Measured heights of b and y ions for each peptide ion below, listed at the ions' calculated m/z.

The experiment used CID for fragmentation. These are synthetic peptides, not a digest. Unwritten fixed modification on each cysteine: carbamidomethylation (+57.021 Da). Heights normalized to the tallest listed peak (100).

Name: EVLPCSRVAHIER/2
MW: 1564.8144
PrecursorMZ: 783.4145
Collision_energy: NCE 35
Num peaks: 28
229.118 4 b2
304.162 3 y2
342.202 1 b3
362.709 2 y6^2
417.246 5 y3
439.255 1 b4
440.759 2 y7^2
484.275 9 y8^2
554.305 14 y4
564.291 2 y9^2
575.295 8 b10^2
612.817 32 y10^2
625.342 16 y5
631.837 5 b11^2
669.359 12 y11^2
686.318 1 b6
696.359 10 b12^2
718.893 100 y12^2
724.410 20 y6
842.419 8 b7
880.511 2 y7
941.487 4 b8
967.543 2 y8
1012.524 13 b9
1149.583 10 b10
1224.627 3 y10
1262.667 9 b11
1391.710 52 b12

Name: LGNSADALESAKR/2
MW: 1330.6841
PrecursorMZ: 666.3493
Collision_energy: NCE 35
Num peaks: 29
285.156 14 b3
303.214 4 y2
352.208 1 y6^2
372.188 7 b4
374.251 7 y3
387.727 3 y7^2
443.225 7 b5
445.241 6 y8^2
461.283 49 y4
480.759 3 y9^2
524.275 17 y10^2
558.252 24 b6
579.293 1 b12^2
581.297 44 y11^2
590.326 57 y5
609.807 54 y12^2
629.289 6 b7
703.410 61 y6
742.373 6 b8
774.447 89 y7
871.416 12 b9
889.474 100 y8
958.448 1 b10
960.511 49 y9
1029.485 6 b11
1047.543 26 y10
1157.580 6 b12
1161.586 2 y11
1218.607 2 y12

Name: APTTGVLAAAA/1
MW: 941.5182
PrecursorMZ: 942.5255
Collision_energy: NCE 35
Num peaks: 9
428.214 1 b5
527.282 6 b6
640.366 19 b7
673.388 2 y8
711.404 31 b8
774.436 1 y9
782.441 72 b9
853.478 100 b10
871.488 2 y10

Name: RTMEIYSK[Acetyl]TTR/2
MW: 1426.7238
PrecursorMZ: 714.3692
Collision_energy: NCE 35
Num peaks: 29
258.156 12 b2
276.167 6 y2
316.165 3 b5^2
317.680 13 y5^2
377.214 8 y3
389.197 8 b3
397.697 13 b6^2
399.211 7 y6^2
441.213 6 b7^2
518.239 78 b4
520.275 1 y8^2
526.266 25 b8^2
547.320 13 y4
576.790 9 b9^2
585.795 25 y9^2
627.313 10 b10^2
631.323 38 b5
634.352 18 y5
636.319 11 y10^2
794.387 40 b6
797.415 39 y6
881.419 23 b7
910.499 100 y7
1039.542 17 y8
1051.524 46 b8
1152.572 24 b9
1170.582 32 y9
1253.620 44 b10
1271.630 63 y10

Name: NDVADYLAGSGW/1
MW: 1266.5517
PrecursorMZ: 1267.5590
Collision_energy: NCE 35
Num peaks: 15
406.172 3 y4
477.209 6 y5
515.210 2 b5
590.293 25 y6
678.273 17 b6
753.357 15 y7
791.357 55 b7
862.394 57 b8
868.384 12 y8
919.416 37 b9
939.421 9 y9
1006.448 100 b10
1038.489 9 y10
1063.469 39 b11
1153.516 3 y11

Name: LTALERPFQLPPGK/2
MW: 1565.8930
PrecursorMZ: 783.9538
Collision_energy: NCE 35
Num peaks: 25
301.187 7 y3
398.240 52 y4
399.260 8 b4
511.324 6 y5
520.306 2 y9^2
528.795 6 b9^2
584.827 2 y10^2
585.338 5 b10^2
633.864 2 b11^2
639.382 2 y6
641.369 3 y11^2
676.888 6 y12^2
682.390 8 b12^2
684.404 14 b6
710.901 3 b13^2
727.412 7 y13^2
883.504 8 y8
928.525 5 b8
1039.605 6 y9
1056.584 15 b9
1168.647 4 y10
1169.668 100 b10
1266.720 4 b11
1281.731 2 y11
1420.795 3 b13

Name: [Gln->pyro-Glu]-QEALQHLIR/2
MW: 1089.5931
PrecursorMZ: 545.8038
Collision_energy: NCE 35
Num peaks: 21
175.119 12 y1
241.082 2 b2
269.677 4 y4^2
288.203 27 y2
312.119 14 b3
333.706 4 y5^2
390.248 10 y6^2
401.287 44 y3
402.206 8 b7^2
425.203 16 b4
425.767 27 y7^2
458.748 1 b8^2
490.288 2 y8^2
538.346 100 y4
553.262 2 b5
666.405 40 y5
690.321 24 b6
779.489 5 y6
803.405 22 b7
850.526 2 y7
916.489 18 b8

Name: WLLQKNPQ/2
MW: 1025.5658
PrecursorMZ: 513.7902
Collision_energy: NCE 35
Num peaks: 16
244.129 25 y2
300.171 56 b2
358.172 7 y3
364.208 12 y6^2
392.229 5 b6^2
413.255 22 b3
420.751 2 y7^2
440.756 12 b7^2
486.267 42 y4
541.313 8 b4
614.326 34 y5
669.408 12 b5
727.410 100 y6
783.451 27 b6
840.494 5 y7
880.504 2 b7